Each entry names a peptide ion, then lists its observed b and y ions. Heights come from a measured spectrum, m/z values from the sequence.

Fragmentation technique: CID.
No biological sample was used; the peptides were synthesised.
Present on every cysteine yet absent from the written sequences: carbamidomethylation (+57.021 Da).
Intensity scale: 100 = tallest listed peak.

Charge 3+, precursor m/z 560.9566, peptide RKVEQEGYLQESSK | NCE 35
161.092=1 [y3²⁺] 225.613=1 [y4²⁺]
234.145=8 [y2] 257.161=3 [b4²⁺]
285.203=5 [b2] 289.643=3 [y5²⁺]
321.177=30 [y3] 321.190=30 [b5²⁺]
346.185=9 [y6²⁺] 384.272=10 [b3]
385.711=22 [b6²⁺] 414.222=19 [b7²⁺]
427.716=6 [y7²⁺] 450.219=30 [y4]
456.227=2 [y8²⁺] 495.754=41 [b8²⁺]
513.314=23 [b4] 520.748=3 [y9²⁺]
552.296=21 [b9²⁺] 578.278=55 [y5]
584.778=3 [y10²⁺] 616.325=17 [b10²⁺]
641.373=17 [b5] 649.299=1 [y11²⁺]
680.846=30 [b11²⁺] 691.362=100 [y6]
724.362=9 [b12²⁺] 762.881=1 [y13²⁺]
767.878=10 [b13²⁺] 770.416=16 [b6]
827.437=12 [b7] 854.425=34 [y7]
911.447=83 [y8] 990.500=10 [b8]
1040.490=18 [y9] 1103.584=3 [b9]
1168.548=1 [y10] 1231.643=1 [b10]
1297.591=1 [y11]

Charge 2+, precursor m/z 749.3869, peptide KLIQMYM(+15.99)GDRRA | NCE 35
242.186=1 [b2] 246.156=6 [y2]
355.270=3 [b3] 361.174=1 [y6²⁺]
389.220=1 [b6²⁺] 402.257=87 [y3]
462.738=1 [b7²⁺] 483.329=2 [b4]
491.248=1 [b8²⁺] 508.226=1 [y8²⁺]
517.284=1 [y4] 572.255=2 [y9²⁺]
574.306=3 [y5] 614.369=5 [b5]
626.812=1 [b10²⁺] 628.797=4 [y10²⁺]
685.339=12 [y11²⁺] 704.863=43 [b11²⁺]
721.341=6 [y6] 777.433=4 [b6]
884.404=1 [y7] 924.468=2 [b7]
981.490=2 [b8] 1015.445=3 [y8]
1096.517=100 [b9] 1143.503=1 [y9]
1252.618=3 [b10] 1256.587=1 [y10]
1369.672=1 [y11]

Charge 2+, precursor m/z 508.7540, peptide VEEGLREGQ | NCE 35
147.076=1 [y1] 204.098=2 [y2]
229.118=44 [b2] 245.124=1 [y4²⁺]
330.177=1 [y6²⁺] 333.140=5 [y3]
342.687=1 [b6²⁺] 358.161=12 [b3]
394.698=10 [y7²⁺] 407.209=1 [b7²⁺]
415.182=3 [b4] 435.719=5 [b8²⁺]
459.220=6 [y8²⁺] 489.242=29 [y4]
528.266=7 [b5] 602.326=7 [y5]
659.347=41 [y6] 684.367=16 [b6]
788.390=100 [y7] 813.410=8 [b7]
870.432=13 [b8] 917.432=6 [y8]

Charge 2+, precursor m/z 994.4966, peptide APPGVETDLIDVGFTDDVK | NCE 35
323.171=4 [b4] 361.208=4 [y3]
422.240=11 [b5] 476.235=4 [y4]
498.238=1 [y9²⁺] 551.282=9 [b6]
577.283=9 [y5] 611.322=1 [y11²⁺]
652.330=5 [b7] 719.359=1 [y13²⁺]
724.351=11 [y6] 767.357=12 [b8]
781.373=69 [y7] 833.415=1 [y15²⁺]
880.441=68 [y8] 910.452=77 [y17²⁺]
958.978=100 [y18²⁺] 995.468=1 [y9]
1108.552=57 [y10] 1207.620=29 [b12]
1221.636=25 [y11] 1264.642=5 [b13]
1336.663=17 [y12] 1411.710=4 [b14]
1437.711=23 [y13] 1512.758=1 [b15]
1566.753=24 [y14] 1627.785=3 [b16]
1665.822=3 [y15] 1722.843=5 [y16]
1742.812=8 [b17] 1819.896=37 [y17]
1841.880=3 [b18]

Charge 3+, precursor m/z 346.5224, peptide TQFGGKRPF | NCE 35
166.086=1 [y1] 210.124=1 [y3²⁺]
230.114=12 [b2] 263.139=1 [y2]
302.682=1 [y5²⁺] 310.164=2 [b6²⁺]
331.193=6 [y6²⁺] 377.182=1 [b3]
388.214=1 [b7²⁺] 404.727=100 [y7²⁺]
419.240=1 [y3] 434.203=1 [b4]
436.741=1 [b8²⁺] 468.756=45 [y8²⁺]
491.225=1 [b5] 547.335=1 [y4]
604.357=1 [y5] 619.320=1 [b6]
661.378=1 [y6] 808.446=1 [y7]